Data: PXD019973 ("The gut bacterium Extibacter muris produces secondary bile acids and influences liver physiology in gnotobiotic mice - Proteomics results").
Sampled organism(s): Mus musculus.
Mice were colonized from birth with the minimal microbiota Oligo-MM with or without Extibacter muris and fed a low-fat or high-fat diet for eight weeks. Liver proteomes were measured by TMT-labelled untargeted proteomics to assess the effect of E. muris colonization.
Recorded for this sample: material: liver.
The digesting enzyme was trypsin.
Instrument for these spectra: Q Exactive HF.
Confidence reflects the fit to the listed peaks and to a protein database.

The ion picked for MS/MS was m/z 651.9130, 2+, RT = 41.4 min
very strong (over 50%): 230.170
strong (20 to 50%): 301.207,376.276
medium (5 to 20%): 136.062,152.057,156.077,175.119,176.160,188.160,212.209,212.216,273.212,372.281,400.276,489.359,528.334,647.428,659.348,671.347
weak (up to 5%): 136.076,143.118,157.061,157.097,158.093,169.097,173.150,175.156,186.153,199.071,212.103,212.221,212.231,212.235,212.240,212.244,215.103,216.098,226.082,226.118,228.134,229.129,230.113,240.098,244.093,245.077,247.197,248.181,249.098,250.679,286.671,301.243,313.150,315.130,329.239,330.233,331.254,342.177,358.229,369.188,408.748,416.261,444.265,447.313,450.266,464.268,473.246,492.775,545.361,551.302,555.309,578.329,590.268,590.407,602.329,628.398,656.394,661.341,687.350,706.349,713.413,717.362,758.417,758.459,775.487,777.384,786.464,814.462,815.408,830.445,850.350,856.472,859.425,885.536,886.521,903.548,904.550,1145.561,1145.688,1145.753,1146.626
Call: [TMT6plex]-AVQQGTIK[TMT6plex]
Confidence: 0.99
Alternatives: n/a
Chemical formula: C52[13C]8H105N13[15N]2O16
Calculated monoisotopic mass: 1301.8073 Da
Mass error: +3.2 ppm
Intensity explained: 52%
Backbone bonds with an ion: 7 of 7
Observed mass: 1301.811 Da
Assignments:
230.170 → intact tag
273.212 → a1
301.207 → b1
372.281 → a2
376.276 → y1
400.276 → b2
489.359 → y2
528.334 → b3
590.407 → y3
628.398 → a4
647.428 → y4
656.394 → b4
713.413 → b5
758.459 → y5-NH3
775.487 → y5
786.464 → a6
814.462 → b6
885.536 → y6-H2O
886.521 → y6-NH3
903.548 → y6
904.550 → y6 M+1
Looks chimeric with: [TMT6plex]-VDSEGISPNR [z=2] - y1 175.119, b2 444.265, y4 473.246, b5 717.362, b6 830.445, y8 859.425